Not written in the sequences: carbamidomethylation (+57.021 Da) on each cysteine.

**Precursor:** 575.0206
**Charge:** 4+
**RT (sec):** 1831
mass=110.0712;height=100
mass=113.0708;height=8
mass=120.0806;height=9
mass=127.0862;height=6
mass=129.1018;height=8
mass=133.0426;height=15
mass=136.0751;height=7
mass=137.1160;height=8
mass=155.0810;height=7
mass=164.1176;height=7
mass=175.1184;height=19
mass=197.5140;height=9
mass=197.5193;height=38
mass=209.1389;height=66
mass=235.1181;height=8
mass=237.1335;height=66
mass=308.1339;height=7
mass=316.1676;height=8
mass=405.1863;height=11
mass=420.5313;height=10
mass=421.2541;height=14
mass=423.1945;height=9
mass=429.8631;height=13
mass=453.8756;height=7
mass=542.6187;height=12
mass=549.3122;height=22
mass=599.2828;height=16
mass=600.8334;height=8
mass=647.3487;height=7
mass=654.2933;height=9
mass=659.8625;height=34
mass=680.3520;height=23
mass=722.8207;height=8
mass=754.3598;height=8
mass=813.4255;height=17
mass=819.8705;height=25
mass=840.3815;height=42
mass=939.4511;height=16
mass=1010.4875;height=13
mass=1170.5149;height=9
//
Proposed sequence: HVPTSHPPHHCAVCMQFVR
Estimated confidence: firm
Chemical formula: C99H149N33O25S3
Monoisotopic mass: 2296.0565 Da
Protein: E3 ubiquitin-protein ligase ARIH2 (ARIH2, O95376)
Protein positions: 129-147
Measured neutral mass: 2296.053 Da
Ion assignments: 110.07 imm(H), 237.13 b2, 209.14 a2, 840.38 y6, 819.87 y13 2+, 680.35 y5, 549.31 y4, 175.12 y1, 939.45 y7, 133.04 imm(C(cam)), 421.25 y3, 1010.49 y8, 429.86 b11 3+, 654.29 y10 2+, 423.19 internal PTSH, 1170.51 y9, 120.08 imm(F), 235.12 internal HP, 722.82 y11 2+

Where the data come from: Taxon: Homo sapiens. Conditions of this sample: strain: HEK293; material: cells; method: SILAC labelling; fraction: 12. The proteins were cleaved with trypsin. Which fragmentation method? HCD.